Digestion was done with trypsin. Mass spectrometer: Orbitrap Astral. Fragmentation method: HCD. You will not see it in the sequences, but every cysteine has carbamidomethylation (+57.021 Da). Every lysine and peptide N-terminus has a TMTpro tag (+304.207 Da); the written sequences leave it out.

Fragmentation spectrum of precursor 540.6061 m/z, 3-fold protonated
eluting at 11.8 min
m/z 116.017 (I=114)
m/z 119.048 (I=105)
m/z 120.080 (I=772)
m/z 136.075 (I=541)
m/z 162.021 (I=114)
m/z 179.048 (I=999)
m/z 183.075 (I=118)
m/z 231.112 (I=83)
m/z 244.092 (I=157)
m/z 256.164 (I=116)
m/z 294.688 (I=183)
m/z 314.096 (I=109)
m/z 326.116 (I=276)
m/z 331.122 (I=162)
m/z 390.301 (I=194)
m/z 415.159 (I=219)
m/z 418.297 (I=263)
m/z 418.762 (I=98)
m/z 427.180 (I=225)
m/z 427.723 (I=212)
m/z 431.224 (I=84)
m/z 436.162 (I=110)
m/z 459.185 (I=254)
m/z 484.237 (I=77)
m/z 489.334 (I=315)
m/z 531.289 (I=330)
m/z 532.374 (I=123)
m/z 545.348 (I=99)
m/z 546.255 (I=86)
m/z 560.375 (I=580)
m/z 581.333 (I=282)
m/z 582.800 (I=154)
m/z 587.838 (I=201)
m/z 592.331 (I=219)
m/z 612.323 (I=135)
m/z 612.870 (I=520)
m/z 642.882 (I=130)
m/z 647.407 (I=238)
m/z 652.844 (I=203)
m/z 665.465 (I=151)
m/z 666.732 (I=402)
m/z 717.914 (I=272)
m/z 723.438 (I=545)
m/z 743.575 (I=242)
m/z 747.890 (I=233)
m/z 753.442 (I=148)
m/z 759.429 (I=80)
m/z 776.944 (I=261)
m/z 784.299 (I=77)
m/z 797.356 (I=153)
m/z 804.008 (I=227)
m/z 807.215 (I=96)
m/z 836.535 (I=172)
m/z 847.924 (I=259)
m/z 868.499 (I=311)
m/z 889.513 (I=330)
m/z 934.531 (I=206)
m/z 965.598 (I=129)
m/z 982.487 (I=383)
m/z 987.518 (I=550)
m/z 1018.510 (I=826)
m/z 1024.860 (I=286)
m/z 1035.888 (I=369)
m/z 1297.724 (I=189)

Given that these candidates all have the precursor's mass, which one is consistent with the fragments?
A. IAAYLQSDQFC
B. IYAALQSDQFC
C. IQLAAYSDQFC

A
Series b and y, matched ions: 8 for A, 6 for B and 3 for C.

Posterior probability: 99%
Marked peaks: 179.048 y1+ | 120.080 Imm-F | 560.375 b3+ | 723.438 b4+ | 136.075 Imm-Y | 489.334 b2+ | 326.116 y2+ | 418.297 b1+ | 459.185 internal-QSDQ | 390.301 a1+ | 836.535 b5+ | 532.374 a3+ | 436.162 y3-H2O+ | 784.299 y6+